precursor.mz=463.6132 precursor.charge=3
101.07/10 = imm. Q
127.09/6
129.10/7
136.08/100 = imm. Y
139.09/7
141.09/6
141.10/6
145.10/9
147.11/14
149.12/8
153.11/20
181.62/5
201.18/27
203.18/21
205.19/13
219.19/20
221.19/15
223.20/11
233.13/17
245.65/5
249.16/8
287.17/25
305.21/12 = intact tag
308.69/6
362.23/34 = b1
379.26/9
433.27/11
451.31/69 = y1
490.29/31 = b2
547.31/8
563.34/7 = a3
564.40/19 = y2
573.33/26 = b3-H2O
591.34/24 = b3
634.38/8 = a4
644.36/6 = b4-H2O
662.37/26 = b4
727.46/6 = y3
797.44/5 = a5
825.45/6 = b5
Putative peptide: (itraq8)-GQTAYIK(itraq8) - 99%
Modifications: an iTRAQ 8-plex tag on the N-terminus and an iTRAQ 8-plex tag on K7
Elemental formula: C49[13C]14H105N15[15N]2O17
Theoretical neutral mass: 1387.8285 Da
Precursor error: -7.7 ppm
Share of listed intensity explained: 58%
Bonds covered: 6 of 6
Observed mass: 1387.818 Da
Order not fixed by the main ion series: none

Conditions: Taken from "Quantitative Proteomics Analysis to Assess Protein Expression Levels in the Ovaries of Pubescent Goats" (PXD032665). Organism: Capra hircus. The peptides result from digestion with trypsin. Note that the instrument was Q Exactive HF.